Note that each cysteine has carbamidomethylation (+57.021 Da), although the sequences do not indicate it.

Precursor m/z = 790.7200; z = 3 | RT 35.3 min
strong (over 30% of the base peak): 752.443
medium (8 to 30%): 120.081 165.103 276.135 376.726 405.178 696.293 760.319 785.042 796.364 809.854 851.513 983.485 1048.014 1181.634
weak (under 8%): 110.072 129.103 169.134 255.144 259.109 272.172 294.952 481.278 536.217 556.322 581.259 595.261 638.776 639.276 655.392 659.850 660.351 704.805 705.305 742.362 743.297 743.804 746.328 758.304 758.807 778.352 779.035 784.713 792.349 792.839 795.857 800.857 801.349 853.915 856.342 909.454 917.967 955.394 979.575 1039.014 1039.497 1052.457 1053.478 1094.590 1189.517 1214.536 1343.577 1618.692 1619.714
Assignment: FQEMKMQEHSDQVPVGNIPR
Estimated confidence: 99%
Also possible: none
Precursor mass error: +5.3 ppm | Explained intensity: 80% | Protein match: DNA replication licensing factor MCM7 (MCM7, P33993) | Location: 232-251 | Species: Homo sapiens | Neutral mass: 2369.138 Da
Fragment ions:
Imm-H 110.072
Imm-F 120.081
y(2)-NH3+ 255.144
b(2)-NH3+ 259.109
y(2)+ 272.172
b(2)+ 276.135
y(7)++ 376.726
b(3)+ 405.178
internal PVGNI 481.278
b(4)+ 536.217
y(5)+ 556.322
b(9)++ 595.261
b(10)++ 638.776
y(6)+ 655.392
y(12)++ 659.850
y(12)++ 13C 660.351
b(11)++ 696.293
y(7)+ 752.443
b(12)++ 760.319
parent-H2O+++ 784.713
parent-NH3+++ 785.042
b(13)-H2O++ 800.857
b(13)-NH3++ 801.349
b(13)++ 809.854
y(8)+ 851.513
y(15)++ 853.915
y(16)-NH3++ 909.454
y(16)++ 917.967
y(9)+ 979.575
y(17)++ 983.485
y(18)-H2O++ 1039.014
y(18)-NH3++ 1039.497
y(18)++ 1048.014
b(8)+ 1052.457
y(10)+ 1094.590
y(11)+ 1181.634
b(9)+ 1189.517
b(13)+ 1618.692

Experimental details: Species sampled: Homo sapiens. Proteolysis was carried out with trypsin. Fragmentation was carried out by HCD.